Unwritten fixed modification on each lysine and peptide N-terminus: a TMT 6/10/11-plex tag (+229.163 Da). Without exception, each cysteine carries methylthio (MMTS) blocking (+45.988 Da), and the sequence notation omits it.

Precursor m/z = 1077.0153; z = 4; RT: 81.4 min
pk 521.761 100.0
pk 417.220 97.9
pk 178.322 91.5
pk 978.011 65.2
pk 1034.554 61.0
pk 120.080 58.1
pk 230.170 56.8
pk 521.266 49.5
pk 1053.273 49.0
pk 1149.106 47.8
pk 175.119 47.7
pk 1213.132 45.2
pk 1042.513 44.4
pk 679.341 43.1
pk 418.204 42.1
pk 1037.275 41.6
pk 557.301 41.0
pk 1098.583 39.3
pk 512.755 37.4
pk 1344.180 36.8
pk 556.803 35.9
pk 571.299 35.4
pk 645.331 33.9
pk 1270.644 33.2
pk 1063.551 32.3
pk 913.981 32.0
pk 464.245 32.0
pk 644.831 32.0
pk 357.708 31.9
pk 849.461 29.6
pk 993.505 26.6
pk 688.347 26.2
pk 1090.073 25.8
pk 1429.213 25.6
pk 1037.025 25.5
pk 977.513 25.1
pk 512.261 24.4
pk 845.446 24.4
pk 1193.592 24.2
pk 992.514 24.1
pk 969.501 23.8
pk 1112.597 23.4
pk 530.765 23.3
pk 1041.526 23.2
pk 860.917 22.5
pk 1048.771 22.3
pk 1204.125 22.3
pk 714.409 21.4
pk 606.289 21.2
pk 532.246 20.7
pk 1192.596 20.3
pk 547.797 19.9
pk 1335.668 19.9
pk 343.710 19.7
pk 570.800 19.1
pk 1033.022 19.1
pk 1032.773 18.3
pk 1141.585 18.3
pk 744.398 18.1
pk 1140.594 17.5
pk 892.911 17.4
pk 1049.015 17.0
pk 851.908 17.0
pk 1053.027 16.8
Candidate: RAGAEGSS(ph)NVFSM(ox)FDQTQIQEFKEAFTVIDQNR
Conf.: tentative, 50%
Other possibilities: RAGAEGS(ph)SNVFSM(ox)FDQTQIQEFKEAFTVIDQNR (tentative, 40%)
The peaks do not settle the modification site.
Protein: Myosin regulatory light chain 11 (Myl11, P97457); Protein positions: 9-41; Protein's organism: Mus musculus
Peak identities under the best match: 120.080 is F immonium | 175.119 is y1 | 230.170 is intact tag | 357.708 is b5^2 | 417.220 is y3 | 464.245 is b8-98^2 | 521.266 is b9-98^2 | 532.246 is y4 | 570.800 is b10-98^2 | 645.331 is y5 | 714.409 is b5 | 744.398 is y6 | 845.446 is y7 | 977.513 is y14^2 | 992.514 is y8 | 1041.526 is b9-98 | 1063.551 is y9 | 1140.594 is b10-98 | 1192.596 is y10 | 1193.592 is y10+i | 1204.125 is y18-17^2

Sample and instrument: The sample derives from Mus musculus. Experimental condition: strain: C57BL/6J; material: quadriceps muscle; extract: TiO2 phosphopeptide enrichment (acetyl-lysine flow-through); sex: female; mixed groups: young, aged, aged + Corylin, pooled reference. Peptides were produced with trypsin as the protease. Instrument = Orbitrap Fusion Lumos.